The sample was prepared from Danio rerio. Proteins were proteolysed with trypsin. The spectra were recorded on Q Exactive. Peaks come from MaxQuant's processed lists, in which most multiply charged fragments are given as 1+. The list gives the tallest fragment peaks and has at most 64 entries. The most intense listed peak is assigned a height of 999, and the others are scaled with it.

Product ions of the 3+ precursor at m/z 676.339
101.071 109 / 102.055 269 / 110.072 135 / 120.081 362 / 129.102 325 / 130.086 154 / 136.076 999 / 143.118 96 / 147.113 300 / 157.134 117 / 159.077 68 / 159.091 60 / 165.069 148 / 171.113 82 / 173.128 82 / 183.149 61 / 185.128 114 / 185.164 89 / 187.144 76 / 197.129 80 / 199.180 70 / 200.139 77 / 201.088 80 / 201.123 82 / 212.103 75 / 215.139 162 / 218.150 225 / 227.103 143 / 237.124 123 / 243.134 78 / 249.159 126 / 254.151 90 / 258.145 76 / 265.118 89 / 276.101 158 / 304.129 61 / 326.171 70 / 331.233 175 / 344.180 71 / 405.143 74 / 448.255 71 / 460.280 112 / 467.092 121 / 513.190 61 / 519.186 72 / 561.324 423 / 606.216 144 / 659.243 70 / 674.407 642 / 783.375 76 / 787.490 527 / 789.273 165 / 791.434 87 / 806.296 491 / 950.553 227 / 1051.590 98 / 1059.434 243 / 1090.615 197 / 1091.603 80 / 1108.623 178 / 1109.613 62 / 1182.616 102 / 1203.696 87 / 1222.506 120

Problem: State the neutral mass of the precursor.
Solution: Multiplying (m/z − 1.00728) by 3 gives a neutral mass of 2025.995 Da.

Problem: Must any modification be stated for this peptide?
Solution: Yes, specifically oxidation on M1.

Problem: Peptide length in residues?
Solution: Number of residues: 18.

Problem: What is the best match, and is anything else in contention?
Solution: M(+15.99)QENSAELGTYLLTELAK [99%]

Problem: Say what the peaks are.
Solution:
| m/z | ion |
|---|---|
| 136.08 | imm. Y |
| 674.41 | y6 |
| 787.49 | y7 |
| 806.30 | b7 |
| 561.32 | y5 |
| 129.10 | y1-18 |
| 147.11 | y1 |
| 102.06 | imm. E |
| 1059.43 | b10-18 |
| 950.55 | y8 |
| 218.15 | y2 |
| 1090.62 | y10-18 |
| 1108.62 | y10 |
| 331.23 | y3 |
| 789.27 | b7-17 |
| 215.14 | internal LT |
| 276.10 | b2 |
| 130.09 | y1-17 |
| 606.22 | b5 |
| 237.12 | internal TY-28 |
| 1222.51 | b11-18 |
| 157.13 | internal LA-28 |
| 185.13 | internal LA |
| 460.28 | y4 |
| 101.07 | imm. Q |
| 143.12 | internal LG-28 |
| 265.12 | internal TY |
| 1203.70 | y11-18 |
| 201.12 | y2-17 |
| 171.11 | internal LG |
| 201.09 | internal AE |
| 197.13 | internal LT-18 |
| 1091.60 | y10-17 |
| 243.13 | internal EL |
| 200.14 | y2-18 |
| 187.14 | internal LT-28 |
| 212.10 | b2-64 |
| 405.14 | b3 |
| 519.19 | b4 |
| 344.18 | internal LTE |
| 659.24 | b6-18 |
| 326.17 | internal LTE-18 |
| 159.08 | internal SA |

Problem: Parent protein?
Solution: Alanine--glyoxylate aminotransferase 2, mitochondrial (agxt2, Q4V8R2), residues 408 to 425.

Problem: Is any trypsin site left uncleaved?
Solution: No site was missed.